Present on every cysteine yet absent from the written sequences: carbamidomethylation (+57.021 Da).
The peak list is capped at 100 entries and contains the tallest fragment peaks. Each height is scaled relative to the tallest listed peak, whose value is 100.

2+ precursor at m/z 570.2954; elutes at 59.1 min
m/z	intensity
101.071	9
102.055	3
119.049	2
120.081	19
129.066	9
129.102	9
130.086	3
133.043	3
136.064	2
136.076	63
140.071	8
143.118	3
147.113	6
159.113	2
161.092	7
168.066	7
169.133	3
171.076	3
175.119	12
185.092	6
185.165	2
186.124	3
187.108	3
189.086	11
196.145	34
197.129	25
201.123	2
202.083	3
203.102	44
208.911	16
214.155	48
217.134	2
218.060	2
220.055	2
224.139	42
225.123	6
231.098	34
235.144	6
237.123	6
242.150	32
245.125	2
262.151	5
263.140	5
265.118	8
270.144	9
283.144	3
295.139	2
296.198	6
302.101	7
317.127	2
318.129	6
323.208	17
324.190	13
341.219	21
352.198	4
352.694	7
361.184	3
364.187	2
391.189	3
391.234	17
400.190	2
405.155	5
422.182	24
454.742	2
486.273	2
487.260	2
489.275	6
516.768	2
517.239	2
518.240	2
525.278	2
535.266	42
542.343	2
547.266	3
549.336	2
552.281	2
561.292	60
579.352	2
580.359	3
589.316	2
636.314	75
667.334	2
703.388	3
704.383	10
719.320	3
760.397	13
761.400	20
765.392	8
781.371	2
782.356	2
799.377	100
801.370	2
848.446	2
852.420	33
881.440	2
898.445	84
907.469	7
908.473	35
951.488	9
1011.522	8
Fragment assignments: 175.119 [y(1) +R], 262.151 [y(2) +S], 422.182 [y(3) +C], 535.266 [y(4) +I], 636.314 [y(5) +T], 799.377 [y(6) +Y], 400.190 [y(6)^2+], 898.445 [y(7) +V], 1011.522 [y(8) +L], 242.150 [b(2) +QL], 341.219 [b(3) +V], 245.125 [y(2)-NH3], 405.155 [y(3)-NH3], 518.240 [y(4)-NH3], 781.371 [y(6)-H2O], 782.356 [y(6)-NH3], 391.189 [y(6)-H2O^2+], 224.139 [b(2)-H2O], 225.123 [b(2)-NH3], 323.208 [b(3)-H2O], 324.190 [b(3)-NH3], 486.273 [b(4)-H2O], 487.260 [b(4)-NH3], 101.071 [a(1)], 214.155 [a(2)], 561.292 [precursor-H2O^2+], 235.144 [internal-VY-CO], 237.123 [internal-YT-CO], 263.140 [internal-VY], 265.118 [internal-YT], 364.187 [internal-VYT], 133.043 [Imm-C(cam)], 136.076 [Imm-Y]
First choice: QLVYTICSR
How sure: 0.99
Alternative assignments: none
PTMs: only the fixed ones
Explained intensity: 58%
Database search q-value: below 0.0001
Likely co-fragmented peptide: TSVSEFSNIR [z=2] - 189.086 [b(2)], 489.275 [y(4)], 765.392 [y(6)], 852.420 [y(7)], 951.488 [y(8)]

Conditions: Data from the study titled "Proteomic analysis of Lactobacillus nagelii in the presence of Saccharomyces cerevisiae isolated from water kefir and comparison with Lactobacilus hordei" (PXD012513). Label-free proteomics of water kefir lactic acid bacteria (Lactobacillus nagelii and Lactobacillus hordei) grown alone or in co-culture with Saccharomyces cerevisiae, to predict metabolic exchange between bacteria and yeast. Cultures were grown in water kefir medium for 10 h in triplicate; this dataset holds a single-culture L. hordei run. Conditions of this sample: organism: Liquorilactobacillus hordei; strain: TMW 1.1822; material: whole culture cells; treatment: none (single culture); time: 10 hour; medium: water kefir medium. Enzyme: trypsin. Spectra were recorded on Q Exactive HF using HCD fragmentation.